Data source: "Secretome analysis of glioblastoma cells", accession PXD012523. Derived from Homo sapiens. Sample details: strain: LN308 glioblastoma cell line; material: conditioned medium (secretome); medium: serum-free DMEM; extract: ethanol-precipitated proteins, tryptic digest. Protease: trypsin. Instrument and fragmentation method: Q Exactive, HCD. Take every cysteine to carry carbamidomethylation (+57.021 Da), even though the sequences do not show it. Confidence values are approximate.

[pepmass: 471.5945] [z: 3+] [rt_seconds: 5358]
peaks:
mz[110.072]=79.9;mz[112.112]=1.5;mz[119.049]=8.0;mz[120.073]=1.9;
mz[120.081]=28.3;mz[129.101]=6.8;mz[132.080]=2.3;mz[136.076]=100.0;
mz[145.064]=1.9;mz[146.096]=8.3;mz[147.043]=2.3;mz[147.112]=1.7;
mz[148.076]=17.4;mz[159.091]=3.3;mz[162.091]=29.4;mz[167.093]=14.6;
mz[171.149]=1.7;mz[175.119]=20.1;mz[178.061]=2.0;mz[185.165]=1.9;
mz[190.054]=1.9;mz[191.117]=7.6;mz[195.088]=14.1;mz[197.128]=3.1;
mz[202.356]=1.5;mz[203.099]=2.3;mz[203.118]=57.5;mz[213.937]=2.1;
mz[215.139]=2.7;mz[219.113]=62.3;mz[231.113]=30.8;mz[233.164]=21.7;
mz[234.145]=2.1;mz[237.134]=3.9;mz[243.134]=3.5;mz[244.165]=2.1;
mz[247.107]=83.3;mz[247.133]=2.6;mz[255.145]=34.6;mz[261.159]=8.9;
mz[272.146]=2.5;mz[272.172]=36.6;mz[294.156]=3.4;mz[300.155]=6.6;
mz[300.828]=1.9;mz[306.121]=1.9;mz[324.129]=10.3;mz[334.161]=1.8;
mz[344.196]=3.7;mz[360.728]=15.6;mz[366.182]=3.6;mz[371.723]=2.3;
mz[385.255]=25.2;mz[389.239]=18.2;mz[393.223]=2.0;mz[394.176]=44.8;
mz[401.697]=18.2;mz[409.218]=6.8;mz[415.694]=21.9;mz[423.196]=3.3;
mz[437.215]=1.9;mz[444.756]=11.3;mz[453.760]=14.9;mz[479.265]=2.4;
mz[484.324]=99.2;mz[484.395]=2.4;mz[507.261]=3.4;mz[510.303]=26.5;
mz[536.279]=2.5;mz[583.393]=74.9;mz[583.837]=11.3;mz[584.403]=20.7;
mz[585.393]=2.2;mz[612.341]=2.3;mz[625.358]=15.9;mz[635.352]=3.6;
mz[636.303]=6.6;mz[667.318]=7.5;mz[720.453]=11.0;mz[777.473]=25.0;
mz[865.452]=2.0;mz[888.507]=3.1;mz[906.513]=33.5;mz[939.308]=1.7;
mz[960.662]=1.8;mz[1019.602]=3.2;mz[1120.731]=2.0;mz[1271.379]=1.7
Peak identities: immonium H (110.072), immonium F (120.081), immonium Y (136.076), a1 (162.091), int(GH-CO) (167.093), y1 (175.119), int(GH) (195.088), int(IE-CO) (215.139), a2 (219.113), int(FI-CO) (233.164), int(HV) (237.134), int(IE) (243.134), b2 (247.107), y2-NH3 (255.145), int(FI) (261.159), y2 (272.172), int(GHV) (294.156), int(IEG) (300.155), int(EGH-H2O) (306.121), int(EGH) (324.129), y6++ (360.728), a3 (366.182), y3 (385.255), y7++ (389.239), int(GHVV) (393.223), b3 (394.176), b7++ (415.694), int(EGHV) (423.196), int(IEGH) (437.215), y8-H2O++ (444.756), y8++ (453.760), a4 (479.265), y4 (484.324), b4 (507.261), y9++ (510.303), y5 (583.393), y10++ (583.837), b5 (636.303), y6 (720.453), y7 (777.473), y8-H2O (888.507), y8 (906.513), y9 (1019.602)
Candidate sequences:
* [Delta:H(2)C(2)]-YGFIEGHVVIPR [85%]
* none of these [15%]
Modified residues: an acetaldehyde adduct on the N-terminus
Error: +0.3 ppm
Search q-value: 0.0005
Protein match: CD44 antigen (CD44, P16070)